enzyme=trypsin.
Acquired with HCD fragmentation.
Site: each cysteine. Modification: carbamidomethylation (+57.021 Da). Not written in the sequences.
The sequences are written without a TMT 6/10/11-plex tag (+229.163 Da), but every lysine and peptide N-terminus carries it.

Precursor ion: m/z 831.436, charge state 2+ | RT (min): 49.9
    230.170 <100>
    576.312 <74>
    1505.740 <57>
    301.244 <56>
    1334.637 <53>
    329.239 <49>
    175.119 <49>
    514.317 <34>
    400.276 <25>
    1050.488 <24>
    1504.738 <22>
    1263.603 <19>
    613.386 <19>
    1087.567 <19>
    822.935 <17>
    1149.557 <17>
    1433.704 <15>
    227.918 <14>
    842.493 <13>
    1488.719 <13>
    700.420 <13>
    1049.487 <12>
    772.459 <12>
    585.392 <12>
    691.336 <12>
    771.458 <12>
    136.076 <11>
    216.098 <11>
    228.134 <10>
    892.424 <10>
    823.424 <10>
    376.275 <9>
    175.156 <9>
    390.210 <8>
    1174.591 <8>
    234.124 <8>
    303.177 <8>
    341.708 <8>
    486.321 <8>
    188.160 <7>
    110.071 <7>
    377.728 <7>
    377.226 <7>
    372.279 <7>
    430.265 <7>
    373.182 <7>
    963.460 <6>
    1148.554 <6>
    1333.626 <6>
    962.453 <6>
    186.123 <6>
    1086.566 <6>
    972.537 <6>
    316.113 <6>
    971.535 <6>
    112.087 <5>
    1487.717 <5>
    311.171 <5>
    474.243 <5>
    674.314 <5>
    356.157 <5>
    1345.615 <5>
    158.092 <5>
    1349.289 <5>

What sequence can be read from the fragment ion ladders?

The precursor m/z of 831.436 at charge 2+ translates to a neutral mass of 1660.857 Da.

y ions read from the C-terminal end; the starting point is water plus a proton (19.018):
y1 175.119: +156.101 = R
y2 303.177: +128.058 = Q
y3 390.210: +87.033 = S
y5 576.312: +186.102 = a gap that may be S + V (this step gives no order)
y6 691.336: +115.024 = D
y 962.453: +271.117 = a gap that may be D + R (this step gives no order)
y 1049.487: +87.034 = S
y 1148.554: +99.067 = V
y 1333.626: +185.072 = a gap that may be A + N, or G + Q (this step gives no order)
Beyond the last y ion, up to the whole peptide (MH+): 328.24 = V with the terminal +229.16

b ions read from the N-terminal end; the starting point is a proton (1.007):
b1 329.239: +328.232 = V with the terminal +229.16
b2 400.276: +71.037 = A
b3 514.317: +114.041 = N
b4 613.386: +99.069 = V
b5 700.420: +87.034 = S
b6 771.458: +71.038 = A
b7 842.493: +71.035 = A
b8 971.535: +129.042 = E
b9 1086.566: +115.031 = D

Together the steps give VANVSAAED{186.102}SQR, with each open stretch written as its mass.

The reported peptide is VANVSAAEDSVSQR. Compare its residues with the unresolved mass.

186.102 Da is SV, whose residues add up to 186.100.
Its calculated mass is 1660.858 Da, and the precursor gives 1660.857.

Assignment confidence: 99%
Peak labels: 112.087 imm(R-NH3), 158.092 y1-NH3, 175.119 y1, 216.098 int SQ, 230.170 intact tag, 301.244 a1, 303.177 y2, 316.113 int AED, 329.239 b1, 372.279 a2, 373.182 y3-NH3, 390.210 y3, 400.276 b2, 486.321 a3, 514.317 b3, 576.312 y5, 585.392 a4, 613.386 b4, 674.314 y6-NH3, 691.336 y6, 700.420 b5, 771.458 b6, 842.493 b7, 962.453 y9, 963.460 y9 13C, 971.535 b8, 972.537 b8 13C, 1049.487 y10, 1086.566 b9, 1148.554 y11, 1333.626 y13